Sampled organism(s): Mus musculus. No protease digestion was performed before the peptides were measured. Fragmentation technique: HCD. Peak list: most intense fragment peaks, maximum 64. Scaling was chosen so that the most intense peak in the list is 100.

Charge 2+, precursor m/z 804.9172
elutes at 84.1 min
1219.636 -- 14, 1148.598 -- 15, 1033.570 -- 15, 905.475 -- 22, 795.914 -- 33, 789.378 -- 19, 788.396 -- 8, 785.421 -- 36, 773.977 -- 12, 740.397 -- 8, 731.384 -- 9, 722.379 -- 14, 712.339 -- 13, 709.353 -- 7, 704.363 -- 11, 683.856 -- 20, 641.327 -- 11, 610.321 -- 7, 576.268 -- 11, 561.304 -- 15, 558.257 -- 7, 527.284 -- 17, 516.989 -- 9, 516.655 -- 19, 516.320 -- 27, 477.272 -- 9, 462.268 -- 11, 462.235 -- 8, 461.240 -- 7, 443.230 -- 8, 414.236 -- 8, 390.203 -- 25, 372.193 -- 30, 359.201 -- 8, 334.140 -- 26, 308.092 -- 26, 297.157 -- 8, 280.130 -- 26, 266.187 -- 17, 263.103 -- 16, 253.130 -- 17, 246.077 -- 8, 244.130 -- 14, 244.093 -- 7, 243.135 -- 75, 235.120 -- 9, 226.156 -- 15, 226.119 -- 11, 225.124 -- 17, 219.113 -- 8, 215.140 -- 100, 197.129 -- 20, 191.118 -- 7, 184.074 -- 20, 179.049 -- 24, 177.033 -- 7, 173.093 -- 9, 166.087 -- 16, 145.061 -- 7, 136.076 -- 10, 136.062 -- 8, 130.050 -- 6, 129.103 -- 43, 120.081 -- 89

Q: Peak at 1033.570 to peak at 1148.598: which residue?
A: gap=115.028; residue=aspartate (D); residue mass=115.027

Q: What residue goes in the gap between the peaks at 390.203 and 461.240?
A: The residue mass of alanine (A) is 71.037, which matches the gap of 71.037.

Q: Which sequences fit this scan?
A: ELFADKVPKTAENF (99%)

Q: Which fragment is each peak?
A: 120.08 = imm F | 166.09 = y1 | 173.09 = int(TA) | 191.12 = int(FA-CO) | 197.13 = int(VP) | 215.14 = a2 | 219.11 = int(FA) | 225.12 = b2-H2O | 226.16 = int(PK) | 243.14 = b2 | 244.09 = int(EN) | 244.13 = int(DK) | 263.10 = y2-NH3 | 280.13 = y2 | 334.14 = int(FAD) | 372.19 = b3-H2O | 390.20 = b3 | 414.24 = int(ADKV) | 443.23 = b4-H2O | 461.24 = b4 | 462.24 = int(FADK) | 527.28 = int(PKTAE) | 558.26 = b5-H2O | 576.27 = b5 | 610.32 = y11^2 | 641.33 = int(PKTAEN) | 683.86 = y12^2 | 704.36 = b6 | 709.35 = y6 | 722.38 = b13^2 | 740.40 = y13^2 | 785.42 = b7-H2O | 788.40 = y7-H2O | 789.38 = y7-NH3 | 795.91 = parent-H2O^2 | 905.48 = y8 | 1033.57 = y9 | 1148.60 = y10 | 1219.64 = y11

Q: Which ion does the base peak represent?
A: The signal at m/z 215.140 corresponds to a2, namely the first 2 residues (EL), charge 1+, minus CO.

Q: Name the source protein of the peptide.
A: Peptidyl-prolyl cis-trans isomerase A (Ppia, P17742), residues 23 to 36.

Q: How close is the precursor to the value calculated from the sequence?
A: Error +0.2 ppm vs. calculated m/z 804.9170.

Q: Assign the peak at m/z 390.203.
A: The identity of the m/z 390.203 peak is b3: the first 3 residues (ELF), charge 1+.